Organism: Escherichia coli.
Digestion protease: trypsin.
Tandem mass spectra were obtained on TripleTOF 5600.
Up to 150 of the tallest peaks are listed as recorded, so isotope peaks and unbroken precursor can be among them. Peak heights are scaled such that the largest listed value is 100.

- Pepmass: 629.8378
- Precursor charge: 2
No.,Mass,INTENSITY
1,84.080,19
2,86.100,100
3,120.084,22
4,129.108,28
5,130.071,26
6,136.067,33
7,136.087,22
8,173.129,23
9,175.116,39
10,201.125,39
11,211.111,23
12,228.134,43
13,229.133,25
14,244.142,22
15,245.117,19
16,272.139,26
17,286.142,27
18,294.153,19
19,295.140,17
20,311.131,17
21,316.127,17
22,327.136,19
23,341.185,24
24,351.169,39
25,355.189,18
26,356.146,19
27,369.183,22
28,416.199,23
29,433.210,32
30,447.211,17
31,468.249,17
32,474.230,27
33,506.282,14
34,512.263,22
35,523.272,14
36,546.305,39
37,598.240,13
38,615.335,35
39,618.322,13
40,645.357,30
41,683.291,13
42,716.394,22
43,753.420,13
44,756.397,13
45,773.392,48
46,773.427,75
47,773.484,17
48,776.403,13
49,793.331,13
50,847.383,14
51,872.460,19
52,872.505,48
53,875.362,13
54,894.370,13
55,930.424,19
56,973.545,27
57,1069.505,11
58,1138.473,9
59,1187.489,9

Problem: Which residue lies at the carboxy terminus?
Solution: Arginine (R).

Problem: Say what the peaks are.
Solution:
773.427 y(8)
872.505 y(9)
228.134 internal VGA
175.116 y(1)
546.305 y(5)
433.210 y(4)
645.357 y(6)
973.545 y(10)
286.142 b(3)
272.139 y(2)-NH3
716.394 y(7)
369.183 b(4)-H2O
468.249 b(5)-H2O
756.397 y(8)-NH3

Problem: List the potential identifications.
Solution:
1. GDLTVGAVLSGNR [firm, 99%]

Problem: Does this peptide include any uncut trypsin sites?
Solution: None.

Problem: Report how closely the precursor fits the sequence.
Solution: The deviation from the calculated m/z of 629.8411 is -5.3 ppm.

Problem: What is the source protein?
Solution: Aconitate hydratase (acnA, Q8X7C7), residues 522 to 534.